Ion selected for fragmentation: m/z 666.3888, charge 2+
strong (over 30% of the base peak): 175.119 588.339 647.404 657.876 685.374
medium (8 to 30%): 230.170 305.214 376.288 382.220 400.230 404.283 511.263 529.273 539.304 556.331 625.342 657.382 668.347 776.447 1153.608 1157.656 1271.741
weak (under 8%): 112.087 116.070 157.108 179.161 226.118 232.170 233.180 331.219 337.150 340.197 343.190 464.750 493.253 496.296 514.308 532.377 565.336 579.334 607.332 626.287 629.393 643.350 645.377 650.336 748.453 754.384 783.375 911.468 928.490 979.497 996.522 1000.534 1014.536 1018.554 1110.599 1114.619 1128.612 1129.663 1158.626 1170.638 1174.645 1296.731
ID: VK(tmtpro)DEPQRR
Certainty: strong, 95%
Modifications: a TMTpro tag on K2
Chemical formula: C50[13C]7H99N17[15N]2O17
Theoretical neutral mass: 1330.7642 Da
Mass error: -0.9 ppm
Bond coverage: 5 of 7
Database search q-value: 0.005
Neutral mass: 1330.763 Da
Stretches of unproven order: V1-K2, P5-Q6
Fragment matches:
175.119: y1 +R
331.219: y2 +R
556.331: y4 +PQ
685.374: y5 +E
343.190: y5^2
532.377: b2 +VK(tmtpro)
647.404: b3 +D
776.447: b4 +E
1157.656: b7 +PQR
579.334: b7^2
157.108: y1-H2O
539.304: y4-NH3
668.347: y5-NH3
783.375: y6-NH3
629.393: b3-H2O
748.453: a4
1129.663: a7
657.382: precursor-H2O^2
657.876: precursor-NH3^2
226.118: PQ internal
382.220: PQR internal
511.263: EPQR internal
112.087: imm R-NH3
305.214: cleaved tag

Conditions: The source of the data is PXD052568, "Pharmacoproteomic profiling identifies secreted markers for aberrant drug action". Sample source (organism): Homo sapiens. Conditions of this sample: strain: HepaRG. Digestion: trypsin.